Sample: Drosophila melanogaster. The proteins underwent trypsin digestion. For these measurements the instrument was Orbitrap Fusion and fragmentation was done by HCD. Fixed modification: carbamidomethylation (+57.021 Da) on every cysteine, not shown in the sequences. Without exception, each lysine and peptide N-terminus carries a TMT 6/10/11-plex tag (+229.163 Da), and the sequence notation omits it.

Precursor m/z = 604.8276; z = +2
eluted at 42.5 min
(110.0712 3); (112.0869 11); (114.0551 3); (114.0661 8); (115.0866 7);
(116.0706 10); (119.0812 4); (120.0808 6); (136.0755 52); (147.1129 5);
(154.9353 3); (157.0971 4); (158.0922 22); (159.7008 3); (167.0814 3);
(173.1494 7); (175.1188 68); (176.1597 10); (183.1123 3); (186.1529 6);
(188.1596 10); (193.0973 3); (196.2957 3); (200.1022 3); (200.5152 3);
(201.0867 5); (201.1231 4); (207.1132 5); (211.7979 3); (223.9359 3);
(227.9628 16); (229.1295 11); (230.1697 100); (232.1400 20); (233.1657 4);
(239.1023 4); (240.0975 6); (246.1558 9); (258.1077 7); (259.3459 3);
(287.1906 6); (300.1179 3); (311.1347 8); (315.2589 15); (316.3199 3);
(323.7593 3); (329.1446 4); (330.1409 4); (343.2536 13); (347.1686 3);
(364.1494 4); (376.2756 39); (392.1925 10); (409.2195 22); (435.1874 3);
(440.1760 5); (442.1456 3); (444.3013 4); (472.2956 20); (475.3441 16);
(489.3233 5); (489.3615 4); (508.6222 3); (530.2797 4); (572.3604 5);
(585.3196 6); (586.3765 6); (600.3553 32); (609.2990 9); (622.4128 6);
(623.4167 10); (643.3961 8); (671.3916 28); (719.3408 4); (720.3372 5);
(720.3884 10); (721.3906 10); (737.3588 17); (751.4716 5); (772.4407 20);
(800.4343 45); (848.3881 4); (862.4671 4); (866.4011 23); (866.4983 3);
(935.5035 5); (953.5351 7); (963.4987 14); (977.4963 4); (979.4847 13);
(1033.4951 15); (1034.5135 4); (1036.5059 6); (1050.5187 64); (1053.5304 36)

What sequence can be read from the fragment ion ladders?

Precursor neutral mass is 1207.641 Da (m/z 604.8276, charge state 2+).

The y-ion series, read from the C-terminus, with a start of 19.018 (water plus a proton):
y1 175.1188: +156.1010 = R
y2 246.1558: +71.0370 = A
y3 409.2195: +163.0637 = Y
y5 609.2990: +200.0795 = a gap that fits A + E (order open)
y6 737.3588: +128.0598 = Q
y7 866.4011: +129.0423 = E
Last y -> MH+ (whole peptide): 342.25 = L/I with the terminal +229.16

b series from the N-terminal end, starting value H+ (1.007):
b1 343.2536: +342.2463 = L/I with the terminal +229.16
b2 472.2956: +129.0420 = E
b3 600.3553: +128.0597 = Q
b4 671.3916: +71.0363 = A
b5 800.4343: +129.0427 = E
b6 963.4987: +163.0644 = Y
From the end of the b ladder to the whole peptide (MH+, less water): 227.14 = a gap that fits A + R, or L/I + N, or Q + V (order open)

The matched peptide is LEQAEYAR, calculated mass 1207.640 Da. Caveat: nothing in these steps tells L from I.

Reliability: 99%
Fragment annotation:
  230.1697 intact tag
  175.1188 y1
  136.0755 imm Y
  800.4343 b5
  600.3553 b3
  671.3916 b4
  866.4011 y7
  409.2195 y3
  158.0922 y1-NH3
  772.4407 a5
  472.2956 b2
  737.3588 y6
  315.2589 a1
  963.4987 b6
  343.2536 b1
  229.1295 y2-NH3
  112.0869 imm R-NH3
  392.1925 y3-NH3
  609.2990 y5
  246.1558 y2
  643.3961 a4
  311.1347 int(EQA-H2O)
  935.5035 a6
  572.3604 a3
  720.3372 y6-NH3
  364.1494 int(AEY)
  848.3881 y7-H2O
  329.1446 int(EQA)
  444.3013 a2
  719.3408 y6-H2O
  435.1874 int(AEYA)